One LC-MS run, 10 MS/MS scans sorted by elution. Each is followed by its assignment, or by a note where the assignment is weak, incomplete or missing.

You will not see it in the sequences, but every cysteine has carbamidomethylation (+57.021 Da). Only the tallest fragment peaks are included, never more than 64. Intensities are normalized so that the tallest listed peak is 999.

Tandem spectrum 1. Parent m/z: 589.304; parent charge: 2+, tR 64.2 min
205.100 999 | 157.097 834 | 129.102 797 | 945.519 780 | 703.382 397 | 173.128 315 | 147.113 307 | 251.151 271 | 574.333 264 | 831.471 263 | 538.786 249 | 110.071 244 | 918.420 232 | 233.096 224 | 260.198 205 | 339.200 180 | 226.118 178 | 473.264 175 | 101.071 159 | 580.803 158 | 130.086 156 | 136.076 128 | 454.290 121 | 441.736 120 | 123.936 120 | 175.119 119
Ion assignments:
- 147.113: y1
- 260.198: y2
- 574.333: y4
- 703.382: y5
- 831.471: y6
- 945.519: y7
- 473.264: y7(2+)
- 538.786: y8(2+)
- 233.096: b2
- 918.420: b7
- 129.102: y1-H2O
- 130.086: y1-NH3
- 205.100: a2
- 101.071: immonium Q
ID: TMNKEWQLK
Confidence in the match: 0.99
Modified residues: none
Formula: C52H84N14O15S
Measured neutral mass: 1176.593 Da
Order not shown by the fragments: W6-Q7

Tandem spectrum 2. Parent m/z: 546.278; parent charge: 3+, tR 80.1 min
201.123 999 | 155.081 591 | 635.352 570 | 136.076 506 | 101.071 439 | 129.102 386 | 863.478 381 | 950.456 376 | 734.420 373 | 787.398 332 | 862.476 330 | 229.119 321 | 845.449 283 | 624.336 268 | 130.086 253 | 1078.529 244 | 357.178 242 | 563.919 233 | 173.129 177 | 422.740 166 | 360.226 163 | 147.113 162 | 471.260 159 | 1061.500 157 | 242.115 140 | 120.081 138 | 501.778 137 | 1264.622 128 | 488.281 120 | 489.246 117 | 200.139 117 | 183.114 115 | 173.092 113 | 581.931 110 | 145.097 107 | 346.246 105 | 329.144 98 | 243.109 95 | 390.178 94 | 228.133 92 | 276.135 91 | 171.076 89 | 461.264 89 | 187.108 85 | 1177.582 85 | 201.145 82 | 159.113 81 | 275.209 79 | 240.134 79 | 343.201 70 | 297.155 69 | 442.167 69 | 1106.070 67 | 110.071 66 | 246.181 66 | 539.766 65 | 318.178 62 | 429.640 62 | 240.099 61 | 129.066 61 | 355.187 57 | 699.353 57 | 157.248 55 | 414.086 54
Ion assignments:
- 147.113: y1
- 275.209: y2
- 346.246: y3
- 624.336: y5
- 787.398: y6
- 950.456: y7
- 1078.529: y8
- 539.766: y8(2+)
- 1177.582: y9
- 1264.622: y10
- 201.123: b2
- 129.102: y1-H2O
- 130.086: y1-NH3
- 1061.500: y8-NH3
- 183.114: b2-H2O
- 173.129: a2
- 101.071: immonium Q
- 136.076: immonium Y
ID: LSTASVQYYYDAKK
Confidence in the match: 0.99
Modified residues: none
Formula: C75H113N17O24
Measured neutral mass: 1635.812 Da
Order not shown by the fragments: L1-S2, T3-A4, Y10-D11

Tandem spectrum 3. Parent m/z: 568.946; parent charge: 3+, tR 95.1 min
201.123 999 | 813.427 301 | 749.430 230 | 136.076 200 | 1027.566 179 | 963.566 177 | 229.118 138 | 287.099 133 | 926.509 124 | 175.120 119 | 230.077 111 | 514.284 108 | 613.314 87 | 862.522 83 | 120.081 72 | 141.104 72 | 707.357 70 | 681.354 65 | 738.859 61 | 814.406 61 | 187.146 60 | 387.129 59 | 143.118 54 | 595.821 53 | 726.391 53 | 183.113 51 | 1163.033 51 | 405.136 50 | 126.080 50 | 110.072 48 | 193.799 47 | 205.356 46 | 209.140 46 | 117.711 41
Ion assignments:
- 175.120: y1
- 613.314: y4
- 726.391: y5
- 813.427: y6
- 926.509: y7
- 1027.566: y8
- 514.284: y8(2+)
- 595.821: y9(2+)
- 681.354: y11(2+)
- 738.859: y12(2+)
- 229.118: b2
- 749.430: y6-CH4SO
- 963.566: y8-CH4SO
- 201.123: a2
- 230.077: internal DN
- 287.099: internal DNG
- 136.076: immonium Y
ID: DIDNGYTLSLM(+15.99)YKR
Confidence in the match: 0.99
Modified residues: oxidation on M11
Formula: C74H117N19O25S
Measured neutral mass: 1703.816 Da
Order not shown by the fragments: D1-I2, N4-G5, M11-K13

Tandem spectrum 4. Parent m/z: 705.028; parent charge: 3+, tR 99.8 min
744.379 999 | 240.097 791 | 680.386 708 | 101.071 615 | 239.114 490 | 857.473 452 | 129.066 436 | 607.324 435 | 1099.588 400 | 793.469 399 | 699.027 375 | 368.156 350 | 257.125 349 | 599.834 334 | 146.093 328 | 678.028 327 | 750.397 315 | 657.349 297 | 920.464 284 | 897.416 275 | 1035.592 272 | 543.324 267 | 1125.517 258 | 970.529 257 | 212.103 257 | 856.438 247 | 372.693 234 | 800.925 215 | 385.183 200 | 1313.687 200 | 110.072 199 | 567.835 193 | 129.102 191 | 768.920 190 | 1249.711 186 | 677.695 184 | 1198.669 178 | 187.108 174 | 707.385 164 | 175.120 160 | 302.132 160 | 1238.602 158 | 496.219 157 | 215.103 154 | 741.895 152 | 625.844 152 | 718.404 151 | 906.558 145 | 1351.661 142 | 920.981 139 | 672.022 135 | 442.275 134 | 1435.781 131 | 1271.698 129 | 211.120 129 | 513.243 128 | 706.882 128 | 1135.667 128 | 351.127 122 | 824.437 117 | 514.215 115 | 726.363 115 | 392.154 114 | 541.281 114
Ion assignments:
- 175.120: y1
- 607.324: y5
- 744.379: y6
- 372.693: y6(2+)
- 857.473: y7
- 1099.588: y9
- 1198.669: y10
- 599.834: y10(2+)
- 1313.687: y11
- 657.349: y11(2+)
- 706.882: y12(2+)
- 750.397: y13(2+)
- 800.925: y14(2+)
- 257.125: b2
- 385.183: b3
- 513.243: b4
- 442.275: y4-CH4SO
- 543.324: y5-CH4SO
- 680.386: y6-CH4SO
- 726.363: y6-H2O
- 793.469: y7-CH4SO
- 906.558: y8-CH4SO
- 1035.592: y9-CH4SO
- 567.835: y10-CH4SO(2+)
- 718.404: y13-CH4SO(2+)
- 741.895: y13-NH3(2+)
- 768.920: y14-CH4SO(2+)
- 856.438: y15-NH3(2+)
- 920.464: y16-NH3(2+)
- 239.114: b2-H2O
- 240.097: b2-NH3
- 368.156: b3-NH3
- 496.219: b4-NH3
- 897.416: b8-H2O
- 1125.517: b10-H2O
- 1238.602: b11-H2O
- 101.071: a1
- 699.027: parent-H2O(3+)
- 187.108: internal SV
- 215.103: internal VD
- 302.132: internal SVD
- 110.072: immonium H
- 707.385: y12(2+) isotope
ID: QQQQTSVDVELLHTM(+15.99)LAR
Confidence in the match: 0.99
Modified residues: oxidation on M15
Formula: C88H149N27O31S
Measured neutral mass: 2112.062 Da
Order not shown by the fragments: E10-L11, T14-A17

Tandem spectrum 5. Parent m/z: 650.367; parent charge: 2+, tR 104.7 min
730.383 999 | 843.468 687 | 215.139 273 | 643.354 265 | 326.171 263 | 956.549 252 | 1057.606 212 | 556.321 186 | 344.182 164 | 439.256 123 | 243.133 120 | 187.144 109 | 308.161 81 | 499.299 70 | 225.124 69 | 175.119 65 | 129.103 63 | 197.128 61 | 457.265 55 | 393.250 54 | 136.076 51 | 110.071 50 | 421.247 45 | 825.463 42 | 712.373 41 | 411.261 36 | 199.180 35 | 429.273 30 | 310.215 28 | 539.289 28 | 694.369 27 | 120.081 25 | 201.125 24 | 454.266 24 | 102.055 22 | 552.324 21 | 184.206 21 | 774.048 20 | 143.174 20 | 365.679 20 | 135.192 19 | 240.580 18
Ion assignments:
- 175.119: y1
- 499.299: y4
- 556.321: y5
- 643.354: y6
- 730.383: y7
- 843.468: y8
- 956.549: y9
- 1057.606: y10
- 243.133: b2
- 344.182: b3
- 457.265: b4
- 539.289: y5-NH3
- 712.373: y7-H2O
- 825.463: y8-H2O
- 225.124: b2-H2O
- 326.171: b3-H2O
- 439.256: b4-H2O
- 102.055: a1
- 215.139: a2
- 429.273: a4
- 201.125: internal LS
ID: ELTLLSSGPNLR
Confidence in the match: 0.99
Modified residues: none
Formula: C56H98N16O19
Measured neutral mass: 1298.719 Da
Order not shown by the fragments: E1-L2, P9-L11

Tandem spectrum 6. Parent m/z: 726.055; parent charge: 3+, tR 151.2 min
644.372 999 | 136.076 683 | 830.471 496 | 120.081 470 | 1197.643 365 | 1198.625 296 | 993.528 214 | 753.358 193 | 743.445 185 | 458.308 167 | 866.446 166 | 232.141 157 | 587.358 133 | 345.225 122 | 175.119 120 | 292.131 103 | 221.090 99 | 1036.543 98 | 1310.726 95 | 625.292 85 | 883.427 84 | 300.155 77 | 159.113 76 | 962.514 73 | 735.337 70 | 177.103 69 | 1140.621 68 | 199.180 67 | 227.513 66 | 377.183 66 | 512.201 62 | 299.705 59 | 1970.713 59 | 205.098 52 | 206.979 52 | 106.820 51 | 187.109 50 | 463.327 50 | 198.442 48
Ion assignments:
- 175.119: y1
- 232.141: y2
- 345.225: y3
- 458.308: y4
- 587.358: y5
- 644.372: y6
- 743.445: y7
- 830.471: y8
- 993.528: y9
- 1140.621: y10
- 1197.643: y11
- 1310.726: y12
- 221.090: b2
- 292.131: b3
- 625.292: b6
- 753.358: b7
- 866.446: b8
- 1036.543: b10
- 735.337: b7-H2O
- 962.514: b9-NH3
- 159.113: internal SV-CO
- 177.103: internal GF-CO
- 187.109: internal SV
- 205.098: internal GF
- 300.155: internal GEI
- 120.081: immonium F
- 136.076: immonium Y
ID: YGAYGIQLIGFYSVGEIIGR
Confidence in the match: 0.99
Modified residues: none
Formula: C103H154N24O28
Measured neutral mass: 2175.143 Da
Order not shown by the fragments: Y1-G2, Y4-I6

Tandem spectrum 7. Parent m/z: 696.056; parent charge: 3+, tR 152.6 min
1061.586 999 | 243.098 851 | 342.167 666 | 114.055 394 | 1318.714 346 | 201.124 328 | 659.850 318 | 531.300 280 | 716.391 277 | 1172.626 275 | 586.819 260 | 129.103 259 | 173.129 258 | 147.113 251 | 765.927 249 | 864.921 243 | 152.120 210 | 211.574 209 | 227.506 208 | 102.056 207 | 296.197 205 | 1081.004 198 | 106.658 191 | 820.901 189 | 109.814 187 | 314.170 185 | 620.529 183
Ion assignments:
- 147.113: y1
- 1061.586: y9
- 531.300: y9(2+)
- 1318.714: y11
- 659.850: y11(2+)
- 716.391: y12(2+)
- 765.927: y13(2+)
- 114.055: b1
- 243.098: b2
- 342.167: b3
- 129.103: y1-H2O
- 1172.626: y10-NH3
- 586.819: y10-NH3(2+)
- 314.170: a3
- 173.129: internal TV-CO
- 201.124: internal TV
- 102.056: immonium E
ID: (+42.01)-AEVLTVLEQPNSIKDFLK
Confidence in the match: 0.90
Modified residues: acetylation on the N-terminus
Formula: C95H156N22O30
Measured neutral mass: 2085.146 Da
Order not shown by the fragments: L4-T5, E8-Q9, P10-L17

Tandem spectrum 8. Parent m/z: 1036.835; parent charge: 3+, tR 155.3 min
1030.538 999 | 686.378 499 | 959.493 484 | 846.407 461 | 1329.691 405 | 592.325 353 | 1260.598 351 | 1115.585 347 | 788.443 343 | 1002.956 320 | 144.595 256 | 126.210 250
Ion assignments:
- 686.378: y6
- 846.407: y7
- 959.493: y8
- 1030.538: y9
- 1329.691: y12
- 1260.598: b23(2+)
ID: YKNSVYMGSAAM(+15.99)AEFLADIALCPLEATR
Confidence in the match: 0.30
Other candidates: YKNSVYM(+15.99)GSAAMAEFLADIALCPLEATR (0.25); anything else (0.45)
Localization is not certain.
Measured neutral mass: 3107.483 Da

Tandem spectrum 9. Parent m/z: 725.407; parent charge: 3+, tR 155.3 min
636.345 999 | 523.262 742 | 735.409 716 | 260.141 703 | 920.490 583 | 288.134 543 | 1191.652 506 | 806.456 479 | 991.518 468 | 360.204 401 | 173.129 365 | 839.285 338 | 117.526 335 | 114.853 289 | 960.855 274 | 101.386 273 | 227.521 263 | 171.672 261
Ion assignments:
- 360.204: y3
- 523.262: y4
- 636.345: y5
- 735.409: y6
- 806.456: y7
- 920.490: y8
- 991.518: y9
- 1191.652: y11
- 288.134: b2
- 260.141: a2
ID: TWPLVLSSVSLANAVLYGQR
Confidence in the match: 0.90
Modified residues: none
Formula: C100H160N26O28
Measured neutral mass: 2173.199 Da
Order not shown by the fragments: T1-W2, P3-V9, S10-L11, G18-R20

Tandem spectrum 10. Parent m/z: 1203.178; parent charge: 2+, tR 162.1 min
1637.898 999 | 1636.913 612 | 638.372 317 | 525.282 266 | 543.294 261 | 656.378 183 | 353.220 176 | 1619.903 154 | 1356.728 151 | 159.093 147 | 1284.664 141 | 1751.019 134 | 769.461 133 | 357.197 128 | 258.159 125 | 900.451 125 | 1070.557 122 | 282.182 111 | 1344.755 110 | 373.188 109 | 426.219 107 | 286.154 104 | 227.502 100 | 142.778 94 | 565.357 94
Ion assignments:
- 900.451: y7
- 1070.557: y9
- 1636.913: y15
- 656.378: b6
- 769.461: b7
- 282.182: b3-H2O
- 638.372: b6-H2O
- 353.220: internal ALPA
- 373.188: internal SVW
- 159.093: immonium W
ID: ISVWVALPAIALTAVNTYFVEK
Confidence in the match: 0.60
Other candidates: anything else (0.40)
Measured neutral mass: 2404.341 Da

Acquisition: Sample from Saccharomyces cerevisiae. Digested with trypsin. The instrument in this experiment was Orbitrap Exploris 480.